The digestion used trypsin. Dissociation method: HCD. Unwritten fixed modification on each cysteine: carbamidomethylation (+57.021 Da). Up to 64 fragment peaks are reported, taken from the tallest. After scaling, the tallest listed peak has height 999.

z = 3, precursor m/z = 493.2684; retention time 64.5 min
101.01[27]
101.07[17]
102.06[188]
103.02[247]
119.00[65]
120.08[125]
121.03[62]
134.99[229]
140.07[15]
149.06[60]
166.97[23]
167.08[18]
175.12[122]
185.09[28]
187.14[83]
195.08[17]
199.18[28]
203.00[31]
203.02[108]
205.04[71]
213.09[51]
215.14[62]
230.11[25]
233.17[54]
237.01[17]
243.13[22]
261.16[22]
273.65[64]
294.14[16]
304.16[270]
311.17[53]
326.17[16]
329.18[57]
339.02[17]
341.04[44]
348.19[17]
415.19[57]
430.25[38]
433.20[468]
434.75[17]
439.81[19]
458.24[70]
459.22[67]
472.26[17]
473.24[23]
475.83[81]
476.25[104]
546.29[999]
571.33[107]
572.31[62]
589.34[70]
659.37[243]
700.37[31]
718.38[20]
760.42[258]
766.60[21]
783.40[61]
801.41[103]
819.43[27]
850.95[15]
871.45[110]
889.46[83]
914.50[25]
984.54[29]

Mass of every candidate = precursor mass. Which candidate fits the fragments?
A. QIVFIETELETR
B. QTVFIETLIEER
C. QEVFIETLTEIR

Result: B, QTVFIETLIEER. Tally of matched b and y ions: 1 for A, 14 for B and 1 for C.

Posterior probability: 0.99
Matched peaks: 101.07 a1, 102.06 Imm-E, 120.08 Imm-F, 175.12 y1, 187.14 TL-CO internal, 213.09 b2-NH3, 215.14 TL internal, 230.11 b2, 233.17 FI-CO internal, 243.13 IE internal, 261.16 FI internal, 273.65 y4^2+, 304.16 y2, 311.17 b3-H2O, 329.18 b3, 348.19 TVF internal, 415.19 y3-H2O, 433.20 y3, 458.24 b4-H2O, 459.22 b4-NH3, 476.25 b4, 546.29 y4, 571.33 b5-H2O, 572.31 b5-NH3, 589.34 b5, 659.37 y5, 700.37 b6-H2O, 718.38 b6, 760.42 y6, 801.41 b7-H2O, 819.43 b7, 871.45 y7-H2O, 889.46 y7, 914.50 b8-H2O, 984.54 y8-H2O